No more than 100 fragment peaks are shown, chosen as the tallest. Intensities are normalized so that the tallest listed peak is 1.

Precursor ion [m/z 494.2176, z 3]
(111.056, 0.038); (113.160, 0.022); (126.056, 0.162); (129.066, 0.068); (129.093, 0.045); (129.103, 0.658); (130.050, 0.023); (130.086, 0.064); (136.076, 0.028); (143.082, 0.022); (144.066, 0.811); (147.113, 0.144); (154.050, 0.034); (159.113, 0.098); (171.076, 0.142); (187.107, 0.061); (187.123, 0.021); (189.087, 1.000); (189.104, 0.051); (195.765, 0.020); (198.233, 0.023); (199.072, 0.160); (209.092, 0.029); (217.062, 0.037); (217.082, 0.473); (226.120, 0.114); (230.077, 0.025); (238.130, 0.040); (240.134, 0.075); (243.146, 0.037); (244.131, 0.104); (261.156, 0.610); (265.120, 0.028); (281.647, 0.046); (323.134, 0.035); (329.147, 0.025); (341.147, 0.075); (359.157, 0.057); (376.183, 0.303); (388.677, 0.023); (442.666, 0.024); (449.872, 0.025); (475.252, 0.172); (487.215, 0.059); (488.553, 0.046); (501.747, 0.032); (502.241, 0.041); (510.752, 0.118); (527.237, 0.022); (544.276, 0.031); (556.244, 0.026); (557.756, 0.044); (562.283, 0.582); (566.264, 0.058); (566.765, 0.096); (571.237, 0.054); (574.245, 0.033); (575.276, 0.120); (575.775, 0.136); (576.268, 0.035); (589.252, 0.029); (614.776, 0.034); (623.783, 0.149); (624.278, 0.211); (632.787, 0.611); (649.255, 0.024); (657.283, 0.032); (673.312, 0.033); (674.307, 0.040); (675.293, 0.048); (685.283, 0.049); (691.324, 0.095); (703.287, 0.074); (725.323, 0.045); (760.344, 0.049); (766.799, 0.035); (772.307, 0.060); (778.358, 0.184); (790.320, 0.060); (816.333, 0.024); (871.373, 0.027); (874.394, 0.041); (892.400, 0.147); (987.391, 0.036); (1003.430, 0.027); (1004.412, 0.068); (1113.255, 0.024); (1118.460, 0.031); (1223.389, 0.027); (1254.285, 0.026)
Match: DTN[+0.9840]EKNSESVDNK - 0.98
Elemental formula: C57H93N17O29 | Monoisotopic mass: 1479.6325 Da | Bond coverage: 11 of 12 | From protein: 5'-3' exoribonuclease 1 (XRN1, P22147) | Protein's organism: Saccharomyces cerevisiae | Measured neutral mass: 1479.631 Da
Fragment ions: y1+ at 147.11; y2+ at 261.16; y3+ at 376.18; y4+ at 475.25; y4++ at 238.13; y5+ at 562.28; y5++ at 281.65; y6+ at 691.32; y7+ at 778.36; y8+ at 892.40; y9++ at 510.75; y10++ at 575.28; y11++ at 632.79; b2+ at 217.08; b5+ at 589.25; b6+ at 703.29; b7+ at 790.32; y1-H2O+ at 129.10; y1-NH3+ at 130.09; y2-H2O+ at 243.15; y2-NH3+ at 244.13; y3-NH3+ at 359.16; y5-H2O+ at 544.28; y6-H2O+ at 673.31; y7-H2O+ at 760.34; y8-H2O+ at 874.39; y9-H2O++ at 501.75; y9-NH3++ at 502.24; y10-H2O++ at 566.26; y10-NH3++ at 566.77; y11-H2O++ at 623.78; y11-NH3++ at 624.28; b2-H2O+ at 199.07; b5-H2O+ at 571.24; b6-H2O+ at 685.28; b7-H2O+ at 772.31; a2+ at 189.09; a6+ at 675.29; int(SV-CO) at 159.11; int(SV) at 187.11; int(DN) at 230.08; int(VDN) at 329.15; int(N[+0.9840]EKN) at 487.22; y10++ iso1 at 575.78

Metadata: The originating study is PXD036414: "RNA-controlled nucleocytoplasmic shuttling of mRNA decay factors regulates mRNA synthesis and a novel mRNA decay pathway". organism=Saccharomyces cerevisiae. Conditions of this sample: treatment: anti-FLAG pull-down (bait Xrn1-FLAG); extract: SDS-PAGE in-gel tryptic digest. Protease for the digest: trypsin. Spectra were acquired by HCD fragmentation; the instrument was Q Exactive.